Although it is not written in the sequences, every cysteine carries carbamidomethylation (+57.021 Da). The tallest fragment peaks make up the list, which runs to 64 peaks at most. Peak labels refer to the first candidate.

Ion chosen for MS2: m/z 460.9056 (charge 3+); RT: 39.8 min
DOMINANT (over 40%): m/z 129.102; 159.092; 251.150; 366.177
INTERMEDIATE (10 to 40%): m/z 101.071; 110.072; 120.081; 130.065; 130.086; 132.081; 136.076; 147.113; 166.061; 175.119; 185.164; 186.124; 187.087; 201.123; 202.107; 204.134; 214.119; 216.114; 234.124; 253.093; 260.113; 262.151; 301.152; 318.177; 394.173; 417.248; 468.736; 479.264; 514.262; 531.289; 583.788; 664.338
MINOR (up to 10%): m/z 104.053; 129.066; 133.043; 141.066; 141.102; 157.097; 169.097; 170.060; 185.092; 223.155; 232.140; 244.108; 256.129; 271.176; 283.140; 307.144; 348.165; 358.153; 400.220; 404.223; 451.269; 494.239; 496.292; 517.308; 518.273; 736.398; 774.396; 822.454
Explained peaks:
Q immonium	101.071
H immonium	110.072
y1-H2O	129.102
y1-NH3	130.086
y1	147.113
W immonium	159.092
y2-H2O	186.124
y2	204.134
int(NV)	214.119
int(GW-CO)	216.114
a2	223.155
int(GW)	244.108
b2	251.150
int(HD)	253.093
y3-NH3	301.152
y3	318.177
b3-H2O	348.165
int(GWN)	358.153
b3	366.177
y4-NH3	400.220
y4	417.248
a4	451.269
b4	479.264
int(HDIQ)	494.239
y5-NH3	514.262
y5	531.289
b6	664.338
y7	774.396
Ranking: {"LHDIQGWNVNGK": 0.99}
Calculated mass: 1379.6946 Da | Source protein: Sushi domain-containing protein (DPMN_100300, A0A9D4LH93) | Order not shown by the fragments: L1-H2

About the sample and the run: Organism of origin: Dreissena polymorpha. Digestion was done with trypsin. Acquisition instrument: Q Exactive.